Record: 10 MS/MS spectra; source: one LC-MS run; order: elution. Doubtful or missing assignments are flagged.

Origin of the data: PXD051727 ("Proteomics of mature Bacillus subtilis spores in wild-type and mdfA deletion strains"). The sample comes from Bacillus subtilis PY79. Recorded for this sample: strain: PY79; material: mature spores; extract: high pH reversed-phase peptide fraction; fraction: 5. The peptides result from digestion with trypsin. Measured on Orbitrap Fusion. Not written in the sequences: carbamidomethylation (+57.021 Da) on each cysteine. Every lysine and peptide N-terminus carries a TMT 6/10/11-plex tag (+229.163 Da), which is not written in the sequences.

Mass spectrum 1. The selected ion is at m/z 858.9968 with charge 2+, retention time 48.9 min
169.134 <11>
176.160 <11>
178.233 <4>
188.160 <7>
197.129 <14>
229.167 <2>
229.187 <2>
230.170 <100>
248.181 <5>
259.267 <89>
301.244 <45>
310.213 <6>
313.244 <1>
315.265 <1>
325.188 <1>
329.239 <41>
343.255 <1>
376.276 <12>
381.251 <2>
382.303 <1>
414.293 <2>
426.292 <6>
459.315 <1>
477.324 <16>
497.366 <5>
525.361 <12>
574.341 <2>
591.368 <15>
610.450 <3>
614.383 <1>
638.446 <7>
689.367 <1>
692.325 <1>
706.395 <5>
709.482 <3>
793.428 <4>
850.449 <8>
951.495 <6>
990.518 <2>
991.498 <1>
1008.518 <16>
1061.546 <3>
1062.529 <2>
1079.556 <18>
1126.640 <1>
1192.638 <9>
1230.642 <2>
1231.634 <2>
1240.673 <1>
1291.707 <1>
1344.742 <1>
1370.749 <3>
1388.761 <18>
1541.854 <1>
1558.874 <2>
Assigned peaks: 169.134 = internal PV-28 | 197.129 = internal PV | 230.170 = intact tag | 301.244 = a1 | 310.213 = internal PVI | 329.239 = b1 | 376.276 = y1 | 381.251 = internal PVIA | 426.292 = b2 | 459.315 = y2-18 | 477.324 = y2 | 497.366 = a3 | 525.361 = b3 | 574.341 = y3-17 | 591.368 = y3 | 610.450 = a4 | 638.446 = b4 | 689.367 = y4-17 | 706.395 = y4 | 709.482 = b5 | 793.428 = y5 | 850.449 = y6 | 951.495 = y7 | 991.498 = y8-17 | 1008.518 = y8 | 1061.546 = y9-18 | 1062.529 = y9-17 | 1079.556 = y9 | 1126.640 = b10 | 1192.638 = y10 | 1240.673 = b11 | 1291.707 = y11 | 1370.749 = y12-18 | 1388.761 = y12
Proposed peptide: VPVIAGTGSN[+0.9840]NTK
Posterior probability: 99%
Bonds covered: 12 of 12; Observed mass: 1715.979 Da

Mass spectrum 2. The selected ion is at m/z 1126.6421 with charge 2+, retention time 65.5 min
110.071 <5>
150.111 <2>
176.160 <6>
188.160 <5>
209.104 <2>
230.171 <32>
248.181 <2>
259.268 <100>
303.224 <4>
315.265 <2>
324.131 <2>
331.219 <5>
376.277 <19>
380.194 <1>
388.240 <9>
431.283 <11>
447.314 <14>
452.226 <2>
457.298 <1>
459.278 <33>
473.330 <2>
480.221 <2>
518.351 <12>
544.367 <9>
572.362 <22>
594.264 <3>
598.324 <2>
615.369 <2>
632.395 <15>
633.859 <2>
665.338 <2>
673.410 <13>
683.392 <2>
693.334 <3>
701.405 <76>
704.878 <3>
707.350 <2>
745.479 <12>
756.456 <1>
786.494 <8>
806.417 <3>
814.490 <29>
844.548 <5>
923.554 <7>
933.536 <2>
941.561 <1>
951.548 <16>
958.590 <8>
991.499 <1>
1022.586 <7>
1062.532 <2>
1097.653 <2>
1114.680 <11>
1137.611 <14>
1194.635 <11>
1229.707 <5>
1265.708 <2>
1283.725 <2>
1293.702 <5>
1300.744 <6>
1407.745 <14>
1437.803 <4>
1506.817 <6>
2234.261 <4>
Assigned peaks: 110.071 = immonium H | 209.104 = internal HA | 230.171 = intact tag | 303.224 = a1 | 324.131 = internal HAD | 331.219 = b1 | 376.277 = y1 | 380.194 = internal EIH | 388.240 = b2 | 431.283 = a3 | 447.314 = y2 | 459.278 = b3 | 518.351 = y3 | 544.367 = a4 | 572.362 = b4 | 615.369 = y4-17 | 632.395 = y4 | 673.410 = a5 | 683.392 = b5-18 | 701.405 = b5 | 745.479 = y5 | 786.494 = a6 | 814.490 = b6 | 844.548 = y6 | 923.554 = a7 | 933.536 = b7-18 | 941.561 = y7-17 | 951.548 = b7 | 958.590 = y7 | 1022.586 = b8 | 1097.653 = y9-17 | 1114.680 = y9 | 1137.611 = b9 | 1194.635 = b10 | 1229.707 = y10 | 1265.708 = a11 | 1283.725 = y11-17 | 1293.702 = b11 | 1300.744 = y11 | 1407.745 = b12 | 1437.803 = y12 | 1506.817 = b13
Proposed peptide: TGAIEIHADGVNVLNAAK with an M+1 precursor
Posterior probability: 99%
Bonds covered: 17 of 17; Observed mass: 2251.270 Da (M+1 peak)

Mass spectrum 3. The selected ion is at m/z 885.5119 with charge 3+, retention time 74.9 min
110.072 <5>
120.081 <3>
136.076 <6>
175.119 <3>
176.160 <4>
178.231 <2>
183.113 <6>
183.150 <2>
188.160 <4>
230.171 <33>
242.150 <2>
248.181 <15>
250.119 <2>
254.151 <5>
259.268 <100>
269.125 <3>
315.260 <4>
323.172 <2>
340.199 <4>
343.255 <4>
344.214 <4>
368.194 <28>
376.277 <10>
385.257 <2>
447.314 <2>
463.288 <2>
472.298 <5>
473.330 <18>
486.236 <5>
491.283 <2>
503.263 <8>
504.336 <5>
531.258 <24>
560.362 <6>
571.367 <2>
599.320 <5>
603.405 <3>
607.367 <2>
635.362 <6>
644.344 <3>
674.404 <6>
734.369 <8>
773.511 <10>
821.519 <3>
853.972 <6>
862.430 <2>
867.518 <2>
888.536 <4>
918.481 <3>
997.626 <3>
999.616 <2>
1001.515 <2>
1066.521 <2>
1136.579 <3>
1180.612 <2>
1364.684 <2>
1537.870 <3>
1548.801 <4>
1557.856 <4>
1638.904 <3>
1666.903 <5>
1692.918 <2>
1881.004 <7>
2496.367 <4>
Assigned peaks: 120.081 = immonium F | 230.171 = intact tag | 344.214 = b1 | 376.277 = y1 | 447.314 = y2 | 463.288 = a2 | 491.283 = b2 | 504.336 = y3 | 603.405 = y4 | 734.369 = b4 | 773.511 = y6 | 862.430 = b5 | 888.536 = y7 | 1066.521 = b7
Proposed peptide: NFQDQFGLKEVDGLVGAK with an M+2 precursor
Posterior probability: 90%
Bonds covered: 11 of 17; Observed mass: 2653.514 Da (M+2 peak)

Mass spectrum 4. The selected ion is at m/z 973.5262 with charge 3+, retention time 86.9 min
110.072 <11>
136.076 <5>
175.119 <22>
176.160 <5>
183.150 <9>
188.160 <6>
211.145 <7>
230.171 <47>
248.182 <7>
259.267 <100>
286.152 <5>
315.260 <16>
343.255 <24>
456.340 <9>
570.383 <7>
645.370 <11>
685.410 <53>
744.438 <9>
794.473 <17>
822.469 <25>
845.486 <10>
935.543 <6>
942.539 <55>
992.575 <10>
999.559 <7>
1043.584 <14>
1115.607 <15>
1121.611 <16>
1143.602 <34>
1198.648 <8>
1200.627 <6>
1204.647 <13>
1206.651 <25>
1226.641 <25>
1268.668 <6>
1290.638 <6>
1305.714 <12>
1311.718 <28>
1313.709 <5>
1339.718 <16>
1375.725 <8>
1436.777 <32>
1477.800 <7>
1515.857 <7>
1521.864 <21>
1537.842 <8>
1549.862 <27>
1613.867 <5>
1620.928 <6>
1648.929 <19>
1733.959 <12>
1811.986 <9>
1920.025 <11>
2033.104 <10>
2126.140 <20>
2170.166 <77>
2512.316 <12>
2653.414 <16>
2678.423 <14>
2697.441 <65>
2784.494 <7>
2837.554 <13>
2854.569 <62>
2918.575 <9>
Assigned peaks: 110.072 = immonium H | 136.076 = immonium Y | 175.119 = y1 | 230.171 = intact tag | 286.152 = y2-17 | 315.260 = a1 | 343.255 = b1 | 456.340 = b2 | 570.383 = b3 | 645.370 = y6 | 685.410 = b4 | 744.438 = y7 | 794.473 = a5 | 822.469 = b5 | 845.486 = y8 | 942.539 = y9 | 992.575 = b7 | 1043.584 = y10 | 1115.607 = a8 | 1143.602 = b8 | 1206.651 = y11 | 1226.641 = b9-64 | 1290.638 = b9 | 1305.714 = y12 | 1339.718 = b10-64 | 1436.777 = b11-64 | 1515.857 = y14 | 1549.862 = b12-64 | 1613.867 = b12 | 1648.929 = b13-64 | 1811.986 = b14-64 | 1920.025 = y18-64 | 2033.104 = y19-64 | 2170.166 = y20-64 | 2512.316 = y23-64 | 2918.575 = parent
Proposed peptide: LLNDHLGEM[+15.9949]LPIVYTPTVGTAIQR + a sodium ion in place of a proton (+21.982 Da) (site open)
Posterior probability: 90%
Observed mass: 2917.557 Da

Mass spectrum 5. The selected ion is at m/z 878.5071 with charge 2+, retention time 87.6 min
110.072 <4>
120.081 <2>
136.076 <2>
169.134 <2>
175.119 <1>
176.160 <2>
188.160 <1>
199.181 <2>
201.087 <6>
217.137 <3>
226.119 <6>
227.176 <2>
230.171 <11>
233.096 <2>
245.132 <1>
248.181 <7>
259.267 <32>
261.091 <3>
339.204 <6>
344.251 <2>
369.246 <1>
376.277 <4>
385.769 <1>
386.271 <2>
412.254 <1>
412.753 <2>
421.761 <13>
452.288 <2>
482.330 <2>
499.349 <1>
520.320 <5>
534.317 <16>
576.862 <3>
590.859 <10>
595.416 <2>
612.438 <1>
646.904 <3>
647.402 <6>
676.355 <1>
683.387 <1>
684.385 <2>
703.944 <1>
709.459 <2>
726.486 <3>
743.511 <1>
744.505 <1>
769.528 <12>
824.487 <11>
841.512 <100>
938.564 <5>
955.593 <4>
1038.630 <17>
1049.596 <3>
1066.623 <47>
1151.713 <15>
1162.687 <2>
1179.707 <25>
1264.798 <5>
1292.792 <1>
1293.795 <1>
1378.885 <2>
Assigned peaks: 199.181 = internal LL-28 | 201.087 = y2-18 | 217.137 = internal LM-28 | 226.119 = internal PQ | 227.176 = internal LL | 230.171 = intact tag | 233.096 = internal ME-28 | 245.132 = internal LM | 261.091 = internal ME | 339.204 = internal PQL | 386.271 = b1 | 452.288 = internal PQLI | 482.330 = b2-17 | 499.349 = b2 | 595.416 = b3-17 | 612.438 = b3 | 646.904 = b9^2 | 647.402 = b9^2 iso1 | 709.459 = b4-17 | 726.486 = b4 | 824.487 = b5-17 | 841.512 = b5 | 938.564 = b6 | 1038.630 = a7 | 1049.596 = b7-17 | 1066.623 = b7 | 1151.713 = a8 | 1162.687 = b8-17 | 1179.707 = b8 | 1264.798 = a9 | 1292.792 = b9 | 1293.795 = b9 iso1
Proposed peptide: RLLNDPQLILMEA with an M+1 precursor
Posterior probability: 99%
Bonds covered: 9 of 12; Observed mass: 1755.000 Da (M+1 peak)

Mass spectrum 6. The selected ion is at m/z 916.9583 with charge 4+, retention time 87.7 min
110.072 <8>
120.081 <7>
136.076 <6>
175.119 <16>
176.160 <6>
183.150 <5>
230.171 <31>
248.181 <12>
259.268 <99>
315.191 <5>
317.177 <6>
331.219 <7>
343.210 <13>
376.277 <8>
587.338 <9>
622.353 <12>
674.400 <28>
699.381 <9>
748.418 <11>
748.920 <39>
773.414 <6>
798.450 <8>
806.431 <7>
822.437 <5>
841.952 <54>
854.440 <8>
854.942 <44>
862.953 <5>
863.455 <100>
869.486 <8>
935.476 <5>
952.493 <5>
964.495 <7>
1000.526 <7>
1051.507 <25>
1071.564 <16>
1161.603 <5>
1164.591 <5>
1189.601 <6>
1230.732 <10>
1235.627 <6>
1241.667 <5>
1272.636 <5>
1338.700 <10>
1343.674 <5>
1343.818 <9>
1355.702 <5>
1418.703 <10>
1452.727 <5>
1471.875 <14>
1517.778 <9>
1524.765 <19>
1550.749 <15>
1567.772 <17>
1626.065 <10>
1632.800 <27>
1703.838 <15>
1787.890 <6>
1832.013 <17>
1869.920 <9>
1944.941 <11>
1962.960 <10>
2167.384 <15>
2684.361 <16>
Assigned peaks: 110.072 = immonium H | 120.081 = immonium F | 175.119 = y1 | 230.171 = intact tag | 331.219 = b1 | 622.353 = b4 | 1000.526 = y10-64 | 1071.564 = y11-64 | 1161.603 = a9 | 1189.601 = b9 | 1241.667 = y13-64 | 1272.636 = b10-18 | 1343.674 = b11-18 | 1418.703 = b12 | 1517.778 = b13 | 1632.800 = b14 | 1703.838 = b15 | 1944.941 = b18-18 | 1962.960 = b18
Proposed peptide: TPGHPEFGHTAGVDATTGPLGQGIAM[+15.9949]AVGMAIAER with an M+2 precursor
Posterior probability: 35%
Runners-up: TPGHPEFGHTAGVDATTGPLGQGIAMAVGM[+15.9949]AIAER with an M+2 precursor, 30%; TPGHPEFGHTAGVDATTGPLGQ[+0.9840]GIAMAVGM[+15.9949]AIAER with an M+1 precursor, 25%
Observed mass: 3663.804 Da (M+2 peak)

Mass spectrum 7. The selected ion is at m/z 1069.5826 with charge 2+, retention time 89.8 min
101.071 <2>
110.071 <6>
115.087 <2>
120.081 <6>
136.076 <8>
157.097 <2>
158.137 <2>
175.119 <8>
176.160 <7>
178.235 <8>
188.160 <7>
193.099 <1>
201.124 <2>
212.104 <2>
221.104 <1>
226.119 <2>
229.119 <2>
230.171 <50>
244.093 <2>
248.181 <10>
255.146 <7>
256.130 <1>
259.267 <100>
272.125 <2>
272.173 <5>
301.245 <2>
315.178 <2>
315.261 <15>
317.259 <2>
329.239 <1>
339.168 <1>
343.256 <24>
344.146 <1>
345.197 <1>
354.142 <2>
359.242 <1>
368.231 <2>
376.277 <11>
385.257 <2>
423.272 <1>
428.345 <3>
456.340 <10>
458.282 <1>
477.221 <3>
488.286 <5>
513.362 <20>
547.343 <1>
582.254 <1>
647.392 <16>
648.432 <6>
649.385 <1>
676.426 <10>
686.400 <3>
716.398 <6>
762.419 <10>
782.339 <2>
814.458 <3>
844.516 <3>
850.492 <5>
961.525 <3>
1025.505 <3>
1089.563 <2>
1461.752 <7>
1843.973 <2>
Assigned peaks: 136.076 = immonium Y | 175.119 = y1 | 230.171 = intact tag | 255.146 = y2-17 | 256.130 = internal PAS | 272.173 = y2 | 315.261 = a1 | 343.256 = b1 | 344.146 = internal LDD | 368.231 = y3-17 | 385.257 = y3 | 428.345 = a2 | 456.340 = b2 | 513.362 = b3 | 647.392 = y5 | 648.432 = a4 | 676.426 = b4 | 762.419 = y6 | 844.516 = b6
Proposed peptide: LLGYPASTNLDDYVLPR with an M+2 precursor
Posterior probability: 90%
Runners-up: LLGYPASTN[+0.9840]LDDYVLPR with an M+1 precursor, 5%
Either deamidation, or the instrument picked a heavier isotope.
Bonds covered: 10 of 16; Observed mass: 2137.151 Da (M+2 peak)

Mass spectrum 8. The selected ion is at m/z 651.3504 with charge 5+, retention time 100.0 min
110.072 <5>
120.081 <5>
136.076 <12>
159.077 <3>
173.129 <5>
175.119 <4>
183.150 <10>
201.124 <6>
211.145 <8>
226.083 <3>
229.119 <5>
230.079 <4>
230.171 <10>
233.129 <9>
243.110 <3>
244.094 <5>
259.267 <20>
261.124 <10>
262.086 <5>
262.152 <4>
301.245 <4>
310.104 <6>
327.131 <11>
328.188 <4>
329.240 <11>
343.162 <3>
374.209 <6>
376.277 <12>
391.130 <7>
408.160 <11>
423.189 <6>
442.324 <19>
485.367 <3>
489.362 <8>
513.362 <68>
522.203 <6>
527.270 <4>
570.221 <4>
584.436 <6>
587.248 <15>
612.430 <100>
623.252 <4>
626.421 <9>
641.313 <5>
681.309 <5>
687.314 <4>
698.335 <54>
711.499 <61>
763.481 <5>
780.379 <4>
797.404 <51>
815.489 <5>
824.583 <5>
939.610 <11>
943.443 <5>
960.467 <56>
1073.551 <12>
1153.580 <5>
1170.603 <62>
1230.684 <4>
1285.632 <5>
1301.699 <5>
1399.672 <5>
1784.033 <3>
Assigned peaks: 110.072 = immonium H | 136.076 = immonium Y | 159.077 = internal GT | 173.129 = internal SL-28 | 175.119 = y1 | 183.150 = internal PL-28 | 201.124 = internal SL | 211.145 = internal PL | 229.119 = internal LD | 230.079 = internal ND | 230.171 = intact tag | 243.110 = internal NQ | 244.094 = internal DAG | 262.152 = y2 | 301.245 = a1 | 327.131 = internal NDP | 328.188 = internal VLD | 329.240 = b1 | 343.162 = internal LND | 374.209 = internal PLY | 442.324 = b2 | 485.367 = a3 | 513.362 = b3 | 527.270 = y4 | 584.436 = a4 | 612.430 = b4 | 641.313 = y5 | 681.309 = y6-17 | 698.335 = y6 | 711.499 = b5 | 780.379 = y7-17 | 797.404 = y7 | 824.583 = b6 | 939.610 = b7 | 943.443 = y8-17 | 960.467 = y8 | 1073.551 = y9 | 1153.580 = y10-17 | 1170.603 = y10 | 1285.632 = y11 | 1399.672 = y12
Proposed peptide: VLAVVLDAGTNQESLLNDPLYVGNQHSR with an M+1 precursor
Posterior probability: 90%
Runners-up: VLAVVLDAGTN[+0.9840]QESLLNDPLYVGNQHSR, 5%
Either deamidation, or the instrument picked a heavier isotope.
Bonds covered: 18 of 27; Observed mass: 3251.716 Da (M+1 peak)

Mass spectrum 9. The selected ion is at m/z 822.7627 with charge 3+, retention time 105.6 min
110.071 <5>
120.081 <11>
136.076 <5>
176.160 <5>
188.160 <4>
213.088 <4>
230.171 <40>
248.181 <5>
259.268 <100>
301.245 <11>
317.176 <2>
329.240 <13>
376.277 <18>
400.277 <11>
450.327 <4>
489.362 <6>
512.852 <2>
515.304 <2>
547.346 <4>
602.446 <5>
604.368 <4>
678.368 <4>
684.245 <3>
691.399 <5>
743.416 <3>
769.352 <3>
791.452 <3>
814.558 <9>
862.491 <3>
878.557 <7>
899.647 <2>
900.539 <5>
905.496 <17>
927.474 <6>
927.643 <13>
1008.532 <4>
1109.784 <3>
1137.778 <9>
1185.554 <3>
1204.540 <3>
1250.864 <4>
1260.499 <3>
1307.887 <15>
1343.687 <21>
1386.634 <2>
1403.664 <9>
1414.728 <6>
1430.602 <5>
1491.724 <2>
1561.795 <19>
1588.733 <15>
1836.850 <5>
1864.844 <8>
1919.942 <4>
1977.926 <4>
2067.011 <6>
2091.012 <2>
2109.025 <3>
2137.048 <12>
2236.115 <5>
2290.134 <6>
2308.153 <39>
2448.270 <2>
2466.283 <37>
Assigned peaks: 120.081 = immonium F | 230.171 = intact tag | 301.245 = a1 | 329.240 = b1 | 376.277 = y1 | 400.277 = b2 | 489.362 = y2 | 547.346 = b3 | 602.446 = y3 | 604.368 = b4 | 691.399 = b5 | 878.557 = y5 | 905.496 = b7 | 1343.687 = y9 | 1414.728 = y10 | 1561.795 = y11 | 1588.733 = b13 | 1836.850 = a15 | 1864.844 = b15 | 1919.942 = y15 | 1977.926 = b16 | 2067.011 = y16 | 2091.012 = b17 | 2466.283 = parent
Proposed peptide: VAFGSVDFAPCADFELLK with a sodium ion in place of a proton (+21.982 Da); the site is not settled
Posterior probability: 90%
Observed mass: 2465.266 Da

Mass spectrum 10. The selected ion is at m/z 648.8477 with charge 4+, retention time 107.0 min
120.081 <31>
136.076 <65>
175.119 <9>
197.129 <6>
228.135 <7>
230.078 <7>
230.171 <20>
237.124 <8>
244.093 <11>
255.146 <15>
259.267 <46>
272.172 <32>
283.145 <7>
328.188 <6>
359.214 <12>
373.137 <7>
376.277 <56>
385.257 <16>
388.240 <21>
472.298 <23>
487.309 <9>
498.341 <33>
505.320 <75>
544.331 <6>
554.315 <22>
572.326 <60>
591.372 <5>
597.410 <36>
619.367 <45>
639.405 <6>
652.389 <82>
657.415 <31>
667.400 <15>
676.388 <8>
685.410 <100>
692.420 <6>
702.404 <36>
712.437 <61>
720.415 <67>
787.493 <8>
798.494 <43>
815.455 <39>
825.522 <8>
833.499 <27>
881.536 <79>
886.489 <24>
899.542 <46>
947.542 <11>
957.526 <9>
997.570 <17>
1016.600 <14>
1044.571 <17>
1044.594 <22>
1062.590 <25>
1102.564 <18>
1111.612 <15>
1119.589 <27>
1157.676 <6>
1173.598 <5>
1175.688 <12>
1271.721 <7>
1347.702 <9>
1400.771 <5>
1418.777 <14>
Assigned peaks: 120.081 = immonium F | 136.076 = immonium Y | 228.135 = internal LN | 230.171 = intact tag | 244.093 = internal NE | 373.137 = internal NEE | 376.277 = y1 | 388.240 = b2 | 487.309 = y2-18 | 505.320 = y2 | 544.331 = a4 | 554.315 = b4-18 | 572.326 = b4 | 652.389 = y3 | 657.415 = a5 | 667.400 = b5-18 | 685.410 = b5 | 798.494 = b6 | 815.455 = y4 | 881.536 = b7-18 | 886.489 = y5 | 899.542 = b7 | 957.526 = y6 | 1044.594 = b8-18 | 1102.564 = y17^2 | 1157.676 = b9-18 | 1173.598 = y8 | 1175.688 = b9 | 1271.721 = b10-18 | 1400.771 = b11-18 | 1418.777 = b11
Proposed peptide: SAPSILTYLNEESAAYFEK with an M+1 precursor
Posterior probability: 99%
Bonds covered: 13 of 18; Observed mass: 2591.362 Da (M+1 peak)